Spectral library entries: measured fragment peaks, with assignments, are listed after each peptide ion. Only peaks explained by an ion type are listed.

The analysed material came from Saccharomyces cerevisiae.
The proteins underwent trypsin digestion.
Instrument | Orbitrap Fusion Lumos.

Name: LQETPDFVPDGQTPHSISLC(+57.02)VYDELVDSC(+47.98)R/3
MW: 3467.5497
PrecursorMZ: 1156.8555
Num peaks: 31
175.119 41 y1
213.087 10 internal PD
225.123 12 b2-NH3
242.150 40 b2
326.113 24 y2
359.156 9 internal QET
360.156 16 internal PDF
371.193 19 b3
413.145 37 y3
454.230 6 b4-H2O
459.224 15 internal PDFV
472.240 16 b4
510.161 20 y4-H2O
528.172 100 y4
609.230 5 y5-H2O
627.240 44 y5
671.304 8 internal PDFVPD
740.324 20 y6
831.388 6 b7
851.356 7 y7-H2O
912.445 11 b8-H2O
930.456 21 b8
984.393 13 y8
1020.953 7 y17(2+)
1147.457 19 y9
1246.525 7 y10
1261.051 9 y22-H2O(2+)
1270.056 40 y22(2+)
1406.555 9 y11
1499.164 13 y26(2+)
1606.671 9 y13
Confidence in the match: 90%